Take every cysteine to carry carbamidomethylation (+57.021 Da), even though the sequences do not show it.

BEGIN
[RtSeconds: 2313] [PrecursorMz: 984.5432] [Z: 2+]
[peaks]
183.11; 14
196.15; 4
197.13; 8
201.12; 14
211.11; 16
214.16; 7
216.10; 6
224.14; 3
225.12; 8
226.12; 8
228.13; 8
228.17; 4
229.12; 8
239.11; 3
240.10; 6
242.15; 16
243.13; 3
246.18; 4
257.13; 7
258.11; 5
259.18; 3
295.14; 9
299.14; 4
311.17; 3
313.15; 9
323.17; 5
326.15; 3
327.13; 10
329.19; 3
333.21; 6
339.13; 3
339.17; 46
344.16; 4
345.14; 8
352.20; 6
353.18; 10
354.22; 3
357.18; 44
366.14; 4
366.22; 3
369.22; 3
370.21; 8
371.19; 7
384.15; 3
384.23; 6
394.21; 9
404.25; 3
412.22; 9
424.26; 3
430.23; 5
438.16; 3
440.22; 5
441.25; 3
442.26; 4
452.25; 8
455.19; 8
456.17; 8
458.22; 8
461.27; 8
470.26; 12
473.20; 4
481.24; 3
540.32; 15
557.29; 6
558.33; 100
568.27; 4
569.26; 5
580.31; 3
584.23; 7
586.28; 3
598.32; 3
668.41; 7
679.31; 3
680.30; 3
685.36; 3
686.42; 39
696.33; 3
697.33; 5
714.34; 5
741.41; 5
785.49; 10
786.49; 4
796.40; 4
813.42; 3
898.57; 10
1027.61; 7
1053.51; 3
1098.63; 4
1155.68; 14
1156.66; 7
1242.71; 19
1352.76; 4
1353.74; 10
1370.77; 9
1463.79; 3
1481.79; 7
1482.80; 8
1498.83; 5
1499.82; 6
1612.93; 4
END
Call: EVQLQQSGAELVKPGASVK 0.99
Mods: none
Formula: C85H146N24O29
Calculated monoisotopic mass: 1967.0688 Da
Precursor mass error: +1.6 ppm
Explained intensity: 70%
Identified fragments:
a2 201.12
b2-H2O 211.11
internal QL-CO 214.16
internal QS 216.10
internal EL-H2O 225.12
internal PGA 226.12
internal VQ 228.13
y2-H2O 228.17
b2 229.12
internal GAE-H2O 240.10
internal QL 242.15
internal EL 243.13
y2 246.18
internal QQ 257.13
internal GAE 258.11
internal PGAS 313.15
internal QQS-H2O 326.15
a3 329.19
y3 333.21
b3-H2O 339.17
internal QQS 344.16
internal SGAE 345.14
b3 357.18
internal QLQ 370.21
internal GAEL 371.19
y4 404.25
internal PGASV 412.22
a4 442.26
b4-H2O 452.25
y5 461.27
b4 470.26
y6-H2O 540.32
y6 558.33
b5-H2O 580.31
b5 598.32
y7-H2O 668.41
y7 686.42
y15-NH3^2 741.41
y8 785.49
b7 813.42
y9 898.57
y10 1027.61
y12 1155.68
y13 1242.71
y14-H2O 1352.76
y14-NH3 1353.74
y14 1370.77
y15-NH3 1481.79
y15-NH3 13C 1482.80
y15 1498.83

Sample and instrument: Peptides were produced with trypsin as the protease. Instrument: Q Exactive, HCD.